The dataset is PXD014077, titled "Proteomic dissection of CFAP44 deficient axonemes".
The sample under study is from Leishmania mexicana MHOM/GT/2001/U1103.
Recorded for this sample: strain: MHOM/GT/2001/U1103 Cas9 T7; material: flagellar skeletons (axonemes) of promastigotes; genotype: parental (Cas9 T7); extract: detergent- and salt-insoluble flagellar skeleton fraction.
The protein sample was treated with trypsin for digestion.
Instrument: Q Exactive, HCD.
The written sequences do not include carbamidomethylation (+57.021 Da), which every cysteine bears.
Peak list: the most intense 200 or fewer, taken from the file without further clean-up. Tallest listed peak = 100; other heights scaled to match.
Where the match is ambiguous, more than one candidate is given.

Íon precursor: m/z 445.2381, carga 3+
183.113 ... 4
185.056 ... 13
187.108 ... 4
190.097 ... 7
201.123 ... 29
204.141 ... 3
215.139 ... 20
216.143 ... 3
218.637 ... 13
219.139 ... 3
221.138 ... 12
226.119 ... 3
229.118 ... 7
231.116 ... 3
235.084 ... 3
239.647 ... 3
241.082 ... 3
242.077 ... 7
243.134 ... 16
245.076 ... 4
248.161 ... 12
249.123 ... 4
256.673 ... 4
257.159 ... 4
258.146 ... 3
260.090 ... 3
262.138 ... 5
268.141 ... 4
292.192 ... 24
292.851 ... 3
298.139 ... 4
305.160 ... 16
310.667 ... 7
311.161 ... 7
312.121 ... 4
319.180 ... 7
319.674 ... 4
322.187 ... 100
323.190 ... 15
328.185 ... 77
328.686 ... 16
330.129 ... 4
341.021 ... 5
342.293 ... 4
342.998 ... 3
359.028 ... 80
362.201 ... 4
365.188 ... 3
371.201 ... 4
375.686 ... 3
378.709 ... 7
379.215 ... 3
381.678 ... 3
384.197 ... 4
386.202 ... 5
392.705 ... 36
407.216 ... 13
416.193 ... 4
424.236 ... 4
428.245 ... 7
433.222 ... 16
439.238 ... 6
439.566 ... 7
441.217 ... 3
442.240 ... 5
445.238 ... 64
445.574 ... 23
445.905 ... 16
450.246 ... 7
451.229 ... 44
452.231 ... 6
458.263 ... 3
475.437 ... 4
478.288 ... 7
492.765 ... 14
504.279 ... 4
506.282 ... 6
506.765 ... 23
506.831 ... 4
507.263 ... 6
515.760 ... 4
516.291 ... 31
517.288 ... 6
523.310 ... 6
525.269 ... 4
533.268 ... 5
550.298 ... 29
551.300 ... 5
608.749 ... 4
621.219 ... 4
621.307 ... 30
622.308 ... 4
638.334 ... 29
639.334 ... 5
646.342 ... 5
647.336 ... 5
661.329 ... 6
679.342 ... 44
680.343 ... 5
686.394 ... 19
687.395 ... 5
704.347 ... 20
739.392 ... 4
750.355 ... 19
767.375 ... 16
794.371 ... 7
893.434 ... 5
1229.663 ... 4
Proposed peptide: QRRVDEVEFR (99%)
Formula: C56H92N20O18 | Calculated monoisotopic mass: 1332.6898 Da | Precursor mass error: +2.0 ppm | Intensity explained: 57% | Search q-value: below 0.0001 | Protein: Uncharacterized protein (LMXM_22_0730, E9AVQ7) | Location: 316-325 | Protein's organism: Leishmania mexicana | Measured neutral mass: 1332.692 Da
Ions assigned:
201.123 internal EV-CO
221.138 b3²⁺
226.119 y3²⁺
229.118 internal EV
245.076 internal DE
268.141 b2-NH3
305.160 y2-NH3
319.180 b5-H2O²⁺
319.674 b5-NH3²⁺
322.187 y2
323.190 y2+i
328.185 b5²⁺
328.686 b5²⁺+i
371.201 internal RVD
384.197 b6-NH3²⁺
392.705 b6²⁺
424.236 b3-NH3
433.222 y3-H2O
439.238 prec-H2O³⁺
439.566 prec-NH3³⁺
442.240 b7²⁺
445.238 prec³⁺
445.574 prec³⁺+i
445.905 prec³⁺+2i
451.229 y3
452.231 y3+i
506.765 b8²⁺
507.263 b8²⁺+i
523.310 b4-NH3
525.269 y8²⁺
533.268 y4-NH3
550.298 y4
551.300 y4+i
638.334 b5-NH3
639.334 b5-NH3+i
661.329 y5-H2O
679.342 y5
680.343 y5+i
767.375 b6-NH3
794.371 y6
893.434 y7